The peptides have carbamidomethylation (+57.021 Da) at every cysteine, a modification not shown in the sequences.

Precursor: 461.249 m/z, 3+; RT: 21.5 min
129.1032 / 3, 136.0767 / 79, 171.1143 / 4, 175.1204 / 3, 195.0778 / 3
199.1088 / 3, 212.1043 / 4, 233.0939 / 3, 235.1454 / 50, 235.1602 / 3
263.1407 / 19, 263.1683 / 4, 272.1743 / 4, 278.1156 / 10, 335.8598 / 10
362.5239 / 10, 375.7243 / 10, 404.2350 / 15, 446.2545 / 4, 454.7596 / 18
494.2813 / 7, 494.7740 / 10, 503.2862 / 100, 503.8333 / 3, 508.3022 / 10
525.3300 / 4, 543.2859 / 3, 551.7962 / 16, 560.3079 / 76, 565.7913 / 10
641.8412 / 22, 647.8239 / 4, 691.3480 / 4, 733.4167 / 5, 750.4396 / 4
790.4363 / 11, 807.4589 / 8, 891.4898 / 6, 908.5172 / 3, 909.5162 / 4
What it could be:
1. VYNPTGPQPRPR, firm, 99%
Matched intensity: 91% | Backbone bonds with an ion: 9 of 11 | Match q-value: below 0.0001 | Source protein: Host cell factor 1 (LOC113499867, A0A7E5W6G8) | Taxon: Trichoplusia ni | Order not shown by the fragments: P7-Q8, P9-R10
Ions assigned:
mz,ion
175.12,y1
272.17,y2
525.33,y4
263.17,y4 2+
750.44,y6
375.72,y6 2+
807.46,y7
404.24,y7 2+
908.52,y8
454.76,y8 2+
503.29,y9 2+
335.86,y9 3+
560.31,y10 2+
641.84,y11 2+
263.14,b2
508.30,y4-NH3
733.42,y6-NH3
790.44,y7-NH3
891.49,y8-NH3
494.28,y9-H2O 2+
494.77,y9-NH3 2+
551.80,y10-NH3 2+
235.15,a2
171.11,int PT-CO
199.11,int PT
212.10,int NP
278.12,int YN
136.08,Imm-Y

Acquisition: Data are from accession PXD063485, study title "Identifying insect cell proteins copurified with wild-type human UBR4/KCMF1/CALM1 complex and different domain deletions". The sample was prepared from Trichoplusia ni. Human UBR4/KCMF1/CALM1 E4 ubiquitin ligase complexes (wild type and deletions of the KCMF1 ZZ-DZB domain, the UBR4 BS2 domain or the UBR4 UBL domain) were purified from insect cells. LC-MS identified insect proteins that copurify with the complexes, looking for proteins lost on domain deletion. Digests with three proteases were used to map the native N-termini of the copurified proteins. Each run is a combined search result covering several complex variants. For digestion, trypsin was used. The mass spectrometer used was Orbitrap Exploris 480, with HCD as the fragmentation method.